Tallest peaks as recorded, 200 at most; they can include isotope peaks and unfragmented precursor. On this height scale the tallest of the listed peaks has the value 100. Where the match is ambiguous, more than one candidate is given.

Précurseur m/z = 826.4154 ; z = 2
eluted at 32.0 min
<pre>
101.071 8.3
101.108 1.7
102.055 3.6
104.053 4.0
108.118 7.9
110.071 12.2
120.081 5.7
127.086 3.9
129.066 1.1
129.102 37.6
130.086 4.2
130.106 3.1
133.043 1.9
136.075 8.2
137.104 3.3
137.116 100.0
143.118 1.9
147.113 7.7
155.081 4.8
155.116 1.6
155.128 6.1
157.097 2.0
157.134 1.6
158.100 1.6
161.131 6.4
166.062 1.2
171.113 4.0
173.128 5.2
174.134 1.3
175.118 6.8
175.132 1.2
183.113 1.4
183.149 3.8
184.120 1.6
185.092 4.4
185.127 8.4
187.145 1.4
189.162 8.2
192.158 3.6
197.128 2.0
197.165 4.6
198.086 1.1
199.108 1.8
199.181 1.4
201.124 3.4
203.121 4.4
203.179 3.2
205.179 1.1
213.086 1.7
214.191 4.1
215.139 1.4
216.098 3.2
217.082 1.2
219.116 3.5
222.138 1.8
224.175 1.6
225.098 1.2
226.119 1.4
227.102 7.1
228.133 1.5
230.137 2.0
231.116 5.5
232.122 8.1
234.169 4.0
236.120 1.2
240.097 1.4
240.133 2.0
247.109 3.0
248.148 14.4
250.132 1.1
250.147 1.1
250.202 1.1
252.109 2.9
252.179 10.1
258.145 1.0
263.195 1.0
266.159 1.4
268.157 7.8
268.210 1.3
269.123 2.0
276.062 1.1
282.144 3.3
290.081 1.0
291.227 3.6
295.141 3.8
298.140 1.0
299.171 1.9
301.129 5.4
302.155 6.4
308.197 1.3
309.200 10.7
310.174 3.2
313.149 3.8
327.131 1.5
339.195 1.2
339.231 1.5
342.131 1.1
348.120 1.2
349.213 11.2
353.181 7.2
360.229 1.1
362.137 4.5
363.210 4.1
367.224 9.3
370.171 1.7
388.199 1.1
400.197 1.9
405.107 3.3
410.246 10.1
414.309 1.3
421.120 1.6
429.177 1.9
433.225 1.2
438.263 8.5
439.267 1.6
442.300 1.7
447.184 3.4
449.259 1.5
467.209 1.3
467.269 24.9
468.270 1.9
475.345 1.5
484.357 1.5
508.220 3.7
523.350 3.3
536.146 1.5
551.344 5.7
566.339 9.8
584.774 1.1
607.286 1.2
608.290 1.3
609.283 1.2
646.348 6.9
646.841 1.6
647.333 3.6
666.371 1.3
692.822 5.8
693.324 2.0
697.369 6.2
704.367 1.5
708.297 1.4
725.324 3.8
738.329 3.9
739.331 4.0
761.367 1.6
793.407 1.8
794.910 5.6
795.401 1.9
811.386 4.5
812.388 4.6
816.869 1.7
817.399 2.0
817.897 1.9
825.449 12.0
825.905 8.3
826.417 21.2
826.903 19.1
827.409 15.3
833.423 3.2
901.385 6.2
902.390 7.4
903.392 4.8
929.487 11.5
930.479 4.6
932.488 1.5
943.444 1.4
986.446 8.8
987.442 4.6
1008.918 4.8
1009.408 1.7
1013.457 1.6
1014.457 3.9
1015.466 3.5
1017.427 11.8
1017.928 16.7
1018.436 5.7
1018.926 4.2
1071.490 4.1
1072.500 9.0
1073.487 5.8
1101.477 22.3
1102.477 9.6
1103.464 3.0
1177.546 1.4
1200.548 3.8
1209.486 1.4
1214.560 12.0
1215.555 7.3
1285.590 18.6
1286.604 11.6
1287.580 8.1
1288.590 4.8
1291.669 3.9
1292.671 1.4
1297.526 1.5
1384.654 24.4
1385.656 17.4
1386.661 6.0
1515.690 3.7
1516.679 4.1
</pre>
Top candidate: K(+8)MVAIDC(cam)EMVGTGPK(+8) 0.99
Mods: a heavy SILAC label on K1, carbamidomethylation on C7 and a heavy SILAC label on K15
Elemental formula: C56[13C]12H118N14[15N]4O22S3
Error: +2.9 ppm
Matched intensity: 40%
Cleavages seen: 13 of 14
Order not shown by the fragments: C7-E8
Explained peaks: 155.128 (y1+), 252.179 (y2+), 309.200 (y3+), 410.246 (y4+), 467.269 (y5+), 566.339 (y6+), 697.369 (y7+), 986.446 (y9+), 1101.477 (y10+), 1214.560 (y11+), 1285.590 (y12+), 1384.654 (y13+), 1515.690 (y14+), 268.157 (b2+), 367.224 (b3+), 438.263 (b4+), 551.344 (b5+), 666.371 (b6+), 137.116 (y1-H2O+), 234.169 (y2-H2O+), 449.259 (y5-H2O+), 250.147 (b2-H2O+), 349.213 (b3-H2O+), 584.774 (b10-NH3++), 339.231 (a3+), 523.350 (a5+), 817.399 (precursor-H2O++), 198.086 (internal GTG-H2O), 216.098 (internal GTG), 240.133 (internal VGT-H2O), 258.145 (internal VGT), 302.155 (internal MVA), 313.149 (internal GTGP), 405.107 (internal DC(cam)E), 421.120 (internal C(cam)EM), 536.146 (internal DC(cam)EM), 102.055 (E immonium), 104.053 (M immonium), 133.043 (C(cam) immonium), 439.267 (b4+ M+1), 468.270 (y5+ M+1), 817.897 (precursor-H2O++ M+1), 987.442 (y9+ M+1), 1102.477 (y10+ M+1), 1215.555 (y11+ M+1), 1286.604 (y12+ M+1), 1385.656 (y13+ M+1), 1386.661 (y13+ M+2)

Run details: Organism: Homo sapiens. The study seeks nuclear proteins that bind specifically to nucleosomes carrying H2A lysine 119 monoubiquitination. Immobilised unmodified H2A or H2AK119ub1 mononucleosomes were incubated with SILAC light or heavy 293T nuclear extracts, and the pull-downs were combined and analysed in forward and label-swapped reverse experiments, each in duplicate. SILAC-labelled 293T nuclear extract; pull-down with biotinylated H2A or H2AK119ub1 mononucleosomes on streptavidin beads; light and heavy eluates combined, in-gel digested; nano-LC-MS/MS on Easy nLC 1000 with Q Exactive. Digestion was done with trypsin. The instrument in this experiment was Q Exactive; ions were fragmented by HCD.